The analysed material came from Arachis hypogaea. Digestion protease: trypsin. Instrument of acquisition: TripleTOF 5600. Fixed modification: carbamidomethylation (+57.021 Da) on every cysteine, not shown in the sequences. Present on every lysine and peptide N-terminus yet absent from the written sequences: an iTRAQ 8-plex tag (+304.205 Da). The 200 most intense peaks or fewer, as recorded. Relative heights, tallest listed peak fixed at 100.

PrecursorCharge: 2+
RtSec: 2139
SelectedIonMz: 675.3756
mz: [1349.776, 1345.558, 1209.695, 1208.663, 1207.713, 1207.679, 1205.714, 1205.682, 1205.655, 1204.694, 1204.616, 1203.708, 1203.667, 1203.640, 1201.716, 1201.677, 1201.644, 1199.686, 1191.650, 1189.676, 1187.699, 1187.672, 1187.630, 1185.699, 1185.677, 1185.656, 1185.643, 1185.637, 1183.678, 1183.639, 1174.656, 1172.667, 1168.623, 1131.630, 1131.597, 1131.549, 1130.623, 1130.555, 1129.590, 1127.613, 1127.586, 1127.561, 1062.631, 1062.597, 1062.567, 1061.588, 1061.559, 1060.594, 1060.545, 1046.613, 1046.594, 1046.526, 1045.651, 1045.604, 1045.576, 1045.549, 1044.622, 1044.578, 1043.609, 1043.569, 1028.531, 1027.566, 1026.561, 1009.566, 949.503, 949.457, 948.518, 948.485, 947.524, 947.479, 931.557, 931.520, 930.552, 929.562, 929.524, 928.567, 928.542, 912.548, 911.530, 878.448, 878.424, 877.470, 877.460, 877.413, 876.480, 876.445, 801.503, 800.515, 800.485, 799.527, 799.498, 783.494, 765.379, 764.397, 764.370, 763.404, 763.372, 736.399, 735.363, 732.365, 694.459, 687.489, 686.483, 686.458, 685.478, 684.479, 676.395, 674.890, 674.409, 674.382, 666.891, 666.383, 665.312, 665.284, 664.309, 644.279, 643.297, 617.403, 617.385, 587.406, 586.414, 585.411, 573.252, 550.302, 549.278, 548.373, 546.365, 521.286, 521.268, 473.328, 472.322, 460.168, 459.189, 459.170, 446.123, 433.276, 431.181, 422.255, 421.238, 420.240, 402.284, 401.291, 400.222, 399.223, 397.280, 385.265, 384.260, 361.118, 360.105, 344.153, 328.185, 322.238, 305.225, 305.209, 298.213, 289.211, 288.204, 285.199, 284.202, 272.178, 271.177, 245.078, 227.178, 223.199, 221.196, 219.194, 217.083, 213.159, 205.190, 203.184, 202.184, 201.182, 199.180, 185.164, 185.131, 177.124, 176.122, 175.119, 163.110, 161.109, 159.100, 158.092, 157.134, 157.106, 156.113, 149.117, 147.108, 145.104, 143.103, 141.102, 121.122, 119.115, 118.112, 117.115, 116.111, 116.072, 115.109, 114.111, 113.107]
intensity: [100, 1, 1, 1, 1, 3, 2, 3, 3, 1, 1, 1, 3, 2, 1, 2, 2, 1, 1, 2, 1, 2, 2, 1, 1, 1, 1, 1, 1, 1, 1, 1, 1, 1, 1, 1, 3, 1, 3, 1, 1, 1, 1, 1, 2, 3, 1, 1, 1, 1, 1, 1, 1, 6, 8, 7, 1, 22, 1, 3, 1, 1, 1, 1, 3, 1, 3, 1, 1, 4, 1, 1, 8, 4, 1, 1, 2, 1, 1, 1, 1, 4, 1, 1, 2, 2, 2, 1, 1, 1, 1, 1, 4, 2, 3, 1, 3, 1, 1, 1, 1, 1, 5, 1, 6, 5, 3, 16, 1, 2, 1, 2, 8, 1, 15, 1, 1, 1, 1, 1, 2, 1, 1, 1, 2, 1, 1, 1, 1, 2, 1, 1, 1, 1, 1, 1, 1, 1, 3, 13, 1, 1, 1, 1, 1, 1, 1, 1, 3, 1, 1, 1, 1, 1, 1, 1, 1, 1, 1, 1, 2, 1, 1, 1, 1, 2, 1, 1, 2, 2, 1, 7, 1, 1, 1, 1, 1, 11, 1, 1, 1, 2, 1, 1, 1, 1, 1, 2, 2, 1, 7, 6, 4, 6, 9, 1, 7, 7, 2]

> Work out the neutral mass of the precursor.
Subtract 1.00728 from the m/z and multiply the result by 2: 1348.737 Da.

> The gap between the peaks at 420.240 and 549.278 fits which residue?
With a residue mass of 129.043, glutamate (E) matches the gap of 129.038.

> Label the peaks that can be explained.
113.107 reporter | 114.111 reporter | 115.109 reporter | 116.111 reporter | 117.115 reporter | 118.112 reporter | 119.115 reporter | 121.122 reporter | 157.106 y1-H2O+ | 158.092 y1-NH3+ | 175.119 y1+ | 176.122 y1+ isotope | 271.177 y2-NH3+ | 288.204 y2+ | 289.211 y2+ isotope | 298.213 int. VVV | 305.209 intact tag | 420.240 b1+ | 421.238 b1+ isotope | 521.286 a2+ | 549.278 b2+ | 664.309 b3+ | 665.312 b3+ isotope | 666.383 precursor-H2O++ | 666.891 precursor-H2O++ isotope | 686.458 y6+ | 763.372 b4+ | 1062.567 b7+ | 1349.776 precursor+

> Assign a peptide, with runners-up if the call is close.
DEDVVVTLR [fairly confident, 95%]

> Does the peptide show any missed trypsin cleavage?
No site was missed.

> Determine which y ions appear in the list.
y1, y2 and y6.

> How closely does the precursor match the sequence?
Theoretical m/z = 675.3825, thus error = -10.3 ppm.

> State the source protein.
Uncharacterized protein (Ahy_A10g050600, A0A445B9U6), residues 128 to 136.